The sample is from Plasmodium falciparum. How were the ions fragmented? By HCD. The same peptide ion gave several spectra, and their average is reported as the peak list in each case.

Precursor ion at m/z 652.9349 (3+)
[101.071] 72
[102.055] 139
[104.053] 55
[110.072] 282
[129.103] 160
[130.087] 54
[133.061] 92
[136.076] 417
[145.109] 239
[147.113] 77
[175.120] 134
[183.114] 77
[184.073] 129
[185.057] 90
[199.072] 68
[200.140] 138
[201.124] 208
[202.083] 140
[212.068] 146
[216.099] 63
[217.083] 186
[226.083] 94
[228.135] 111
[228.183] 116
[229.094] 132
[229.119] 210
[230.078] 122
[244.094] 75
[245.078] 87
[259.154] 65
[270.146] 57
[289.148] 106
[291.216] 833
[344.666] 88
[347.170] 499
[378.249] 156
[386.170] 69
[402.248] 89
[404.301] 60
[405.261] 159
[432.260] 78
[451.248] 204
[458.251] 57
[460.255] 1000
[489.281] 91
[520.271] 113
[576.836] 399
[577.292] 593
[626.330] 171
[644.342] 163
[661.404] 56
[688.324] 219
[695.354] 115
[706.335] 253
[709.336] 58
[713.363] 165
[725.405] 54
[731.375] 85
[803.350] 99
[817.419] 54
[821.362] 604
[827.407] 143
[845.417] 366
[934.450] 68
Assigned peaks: y1 +K(itraq4) = 291.22 | y2 +C(cam) = 451.25 | b2 +(itraq4)-SD = 347.17 | b3 +L = 460.26 | b5 +PS = 644.34 | y3-H3PO4 = 520.27 | y4-H3PO4 = 577.29 | y4-H3PO4^2+ = 289.15 | y5-H3PO4 = 706.34 | y6-H3PO4 = 821.36 | y7-H3PO4 = 934.45 | b5-H2O = 626.33 | b6-H3PO4 = 713.36 | b7-H3PO4 = 827.41 | a3 = 432.26 | NI-CO internal = 200.14 | DL-CO internal = 201.12 | DE-CO internal = 217.08 | NI internal = 228.14 | DL internal = 229.12 | DE internal = 245.08 | Imm-E = 102.06 | tag ion = 145.11
Assignment: (itraq4)-SDLPSS(ph)NIDEGS(ph)C(cam)K(itraq4) (80%); else (itraq4)-SDLPS(ph)SNIDEGS(ph)C(cam)K(itraq4) (15%)